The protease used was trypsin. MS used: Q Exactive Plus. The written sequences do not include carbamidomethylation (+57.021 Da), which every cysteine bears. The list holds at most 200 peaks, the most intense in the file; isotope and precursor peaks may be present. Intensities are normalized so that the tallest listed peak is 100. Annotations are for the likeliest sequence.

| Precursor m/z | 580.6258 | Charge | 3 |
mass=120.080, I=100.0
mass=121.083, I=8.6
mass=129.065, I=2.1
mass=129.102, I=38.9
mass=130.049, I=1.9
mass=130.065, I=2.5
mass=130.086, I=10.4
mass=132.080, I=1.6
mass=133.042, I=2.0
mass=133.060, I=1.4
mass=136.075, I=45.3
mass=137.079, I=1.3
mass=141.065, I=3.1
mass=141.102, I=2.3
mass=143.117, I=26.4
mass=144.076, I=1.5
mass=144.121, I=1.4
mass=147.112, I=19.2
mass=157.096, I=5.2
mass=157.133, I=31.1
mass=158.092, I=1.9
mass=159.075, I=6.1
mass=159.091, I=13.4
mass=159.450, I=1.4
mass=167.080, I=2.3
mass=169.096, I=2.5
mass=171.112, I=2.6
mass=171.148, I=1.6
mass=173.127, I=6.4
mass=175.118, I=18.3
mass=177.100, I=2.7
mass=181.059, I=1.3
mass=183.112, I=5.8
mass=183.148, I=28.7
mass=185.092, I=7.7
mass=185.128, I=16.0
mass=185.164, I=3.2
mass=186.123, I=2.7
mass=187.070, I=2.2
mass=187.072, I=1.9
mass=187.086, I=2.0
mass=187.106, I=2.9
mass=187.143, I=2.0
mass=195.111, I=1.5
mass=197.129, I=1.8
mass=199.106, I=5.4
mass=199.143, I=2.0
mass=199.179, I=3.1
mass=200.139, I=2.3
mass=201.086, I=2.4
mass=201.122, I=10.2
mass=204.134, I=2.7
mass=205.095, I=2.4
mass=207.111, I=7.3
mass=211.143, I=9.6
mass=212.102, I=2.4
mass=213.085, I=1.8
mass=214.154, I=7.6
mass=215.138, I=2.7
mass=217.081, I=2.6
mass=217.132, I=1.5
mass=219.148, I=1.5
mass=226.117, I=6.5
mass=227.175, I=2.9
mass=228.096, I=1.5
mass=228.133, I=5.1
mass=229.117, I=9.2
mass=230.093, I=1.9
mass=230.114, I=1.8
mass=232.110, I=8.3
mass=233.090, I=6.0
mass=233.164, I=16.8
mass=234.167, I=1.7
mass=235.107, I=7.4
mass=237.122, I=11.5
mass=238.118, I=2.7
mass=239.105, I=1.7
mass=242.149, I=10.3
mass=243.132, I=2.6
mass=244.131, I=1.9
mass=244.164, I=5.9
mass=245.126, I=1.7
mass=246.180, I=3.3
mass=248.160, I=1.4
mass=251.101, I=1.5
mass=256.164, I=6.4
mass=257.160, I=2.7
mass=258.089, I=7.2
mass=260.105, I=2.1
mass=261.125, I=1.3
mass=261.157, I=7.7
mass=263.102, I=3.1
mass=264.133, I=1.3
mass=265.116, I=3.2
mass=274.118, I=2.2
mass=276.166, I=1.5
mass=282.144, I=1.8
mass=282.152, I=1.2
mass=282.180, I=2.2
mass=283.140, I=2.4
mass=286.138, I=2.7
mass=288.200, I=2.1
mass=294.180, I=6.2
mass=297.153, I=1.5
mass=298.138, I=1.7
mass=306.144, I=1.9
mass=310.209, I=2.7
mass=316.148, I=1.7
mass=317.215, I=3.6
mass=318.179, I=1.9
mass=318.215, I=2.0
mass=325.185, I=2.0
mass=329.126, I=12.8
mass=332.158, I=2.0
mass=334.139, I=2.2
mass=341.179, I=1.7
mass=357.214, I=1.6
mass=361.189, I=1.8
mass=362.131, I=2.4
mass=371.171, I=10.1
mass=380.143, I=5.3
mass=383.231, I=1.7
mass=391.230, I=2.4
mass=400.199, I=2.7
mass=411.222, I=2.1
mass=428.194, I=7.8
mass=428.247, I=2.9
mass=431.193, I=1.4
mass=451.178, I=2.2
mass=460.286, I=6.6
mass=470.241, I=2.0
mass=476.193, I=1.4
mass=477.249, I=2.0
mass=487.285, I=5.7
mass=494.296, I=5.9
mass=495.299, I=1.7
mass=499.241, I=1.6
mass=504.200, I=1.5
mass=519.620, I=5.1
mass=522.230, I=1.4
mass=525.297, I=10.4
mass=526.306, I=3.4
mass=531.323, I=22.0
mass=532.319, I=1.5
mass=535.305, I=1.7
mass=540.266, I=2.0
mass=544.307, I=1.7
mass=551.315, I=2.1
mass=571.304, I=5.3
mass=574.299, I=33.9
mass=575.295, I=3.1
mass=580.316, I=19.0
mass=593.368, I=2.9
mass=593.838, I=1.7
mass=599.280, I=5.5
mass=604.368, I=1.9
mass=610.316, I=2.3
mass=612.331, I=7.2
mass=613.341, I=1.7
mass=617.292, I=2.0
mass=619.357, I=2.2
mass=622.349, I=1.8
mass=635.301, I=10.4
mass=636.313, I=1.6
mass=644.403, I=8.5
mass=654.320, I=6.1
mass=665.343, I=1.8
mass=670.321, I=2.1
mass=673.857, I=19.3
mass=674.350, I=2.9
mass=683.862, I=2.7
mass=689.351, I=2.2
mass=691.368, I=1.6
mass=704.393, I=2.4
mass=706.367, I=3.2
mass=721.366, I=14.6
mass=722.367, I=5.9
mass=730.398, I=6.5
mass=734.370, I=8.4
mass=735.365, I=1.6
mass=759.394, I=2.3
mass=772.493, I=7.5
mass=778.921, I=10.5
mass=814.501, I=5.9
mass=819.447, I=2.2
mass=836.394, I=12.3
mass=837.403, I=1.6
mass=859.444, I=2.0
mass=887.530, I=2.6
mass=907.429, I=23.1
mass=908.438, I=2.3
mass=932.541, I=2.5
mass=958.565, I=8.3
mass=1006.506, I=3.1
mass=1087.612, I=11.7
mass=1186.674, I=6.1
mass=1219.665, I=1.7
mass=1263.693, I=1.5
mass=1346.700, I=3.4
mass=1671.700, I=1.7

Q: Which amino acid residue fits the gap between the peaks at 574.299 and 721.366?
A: For a gap of 147.067, the match is phenylalanine (F), with residue mass 147.068.

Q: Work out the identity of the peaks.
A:
| m/z | ion |
|---|---|
| 120.08 | imm F |
| 121.08 | imm F 13C |
| 129.10 | y1-H2O |
| 130.09 | y1-NH3 |
| 133.04 | imm C(cam) |
| 136.08 | imm Y |
| 137.08 | imm Y 13C |
| 147.11 | y1 |
| 157.13 | a2 |
| 185.13 | b2 |
| 246.18 | y2 |
| 256.16 | b3 |
| 286.14 | internal-VAD |
| 298.14 | internal-TDV-H2O |
| 306.14 | internal-AAY |
| 316.15 | internal-TDV |
| 317.22 | y3 |
| 329.13 | internal-PCA |
| 334.14 | internal-ADF |
| 361.19 | y6 2+ |
| 362.13 | internal-YTD-H2O |
| 380.14 | internal-YTD |
| 428.19 | internal-PCAV |
| 431.19 | internal-ADFP |
| 451.18 | internal-AYTD |
| 476.19 | internal-FPCA |
| 477.25 | y4 |
| 574.30 | y5 |
| 617.29 | b6-H2O |
| 635.30 | b6 |
| 721.37 | y6 |
| 722.37 | y6 13C |
| 734.37 | b7 |
| 836.39 | y7 |
| 837.40 | y7 13C |
| 907.43 | y8 |
| 908.44 | y8 13C |
| 1006.51 | y9 |

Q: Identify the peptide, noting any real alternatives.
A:
  LAAYTDVVADFPCAVK, 0.99

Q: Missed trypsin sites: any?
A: None were missed.

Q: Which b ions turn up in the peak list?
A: b2, b3, b6 and b7.

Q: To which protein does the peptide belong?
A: Uncharacterized protein (PHATRDRAFT_4550, B7FVY2), residues 200 to 215.